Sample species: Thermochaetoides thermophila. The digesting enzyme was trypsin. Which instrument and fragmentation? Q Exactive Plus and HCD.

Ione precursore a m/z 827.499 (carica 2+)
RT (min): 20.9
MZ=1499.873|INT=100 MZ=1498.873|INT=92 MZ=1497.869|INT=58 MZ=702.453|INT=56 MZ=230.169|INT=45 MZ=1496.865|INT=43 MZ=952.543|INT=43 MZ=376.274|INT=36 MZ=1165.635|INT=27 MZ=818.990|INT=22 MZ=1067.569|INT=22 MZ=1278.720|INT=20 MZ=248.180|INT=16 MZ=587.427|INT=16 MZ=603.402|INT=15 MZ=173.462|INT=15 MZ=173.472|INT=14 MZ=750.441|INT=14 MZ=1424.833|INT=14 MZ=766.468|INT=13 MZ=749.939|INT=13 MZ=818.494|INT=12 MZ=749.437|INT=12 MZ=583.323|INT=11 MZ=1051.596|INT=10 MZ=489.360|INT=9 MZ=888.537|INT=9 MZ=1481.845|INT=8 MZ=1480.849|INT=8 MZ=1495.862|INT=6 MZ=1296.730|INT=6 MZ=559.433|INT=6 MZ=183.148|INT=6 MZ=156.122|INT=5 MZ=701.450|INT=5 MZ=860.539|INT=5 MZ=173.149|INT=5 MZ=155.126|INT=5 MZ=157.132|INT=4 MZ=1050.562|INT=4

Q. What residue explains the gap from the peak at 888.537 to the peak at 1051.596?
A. The residue mass of tyrosine (Y) is 163.063, which matches the gap of 163.059.

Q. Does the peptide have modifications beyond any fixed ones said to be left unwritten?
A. Yes: a TMT 6/10/11-plex tag on the N-terminus, a TMT 6/10/11-plex tag on K1 and a TMT 6/10/11-plex tag on K7.

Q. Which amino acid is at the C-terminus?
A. Lysine, K.

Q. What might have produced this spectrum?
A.
* [TMT6plex]-K[TMT6plex]DWYNIK[TMT6plex] - almost certain, 99%

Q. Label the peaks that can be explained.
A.
- b2, 702.45
- whole tag, 230.17
- y5, 952.54
- y1, 376.27
- b5, 1165.64
- prec-17^2, 818.99
- y6, 1067.57
- b6, 1278.72
- b1, 587.43
- y3, 603.40
- y4, 766.47
- prec-18^2, 818.49
- y4-17, 749.44
- b5^2, 583.32
- b4, 1051.60
- y2, 489.36
- b3, 888.54
- a1, 559.43
- a3, 860.54

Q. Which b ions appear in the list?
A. b1, b2, b3, b4, b5 and b6.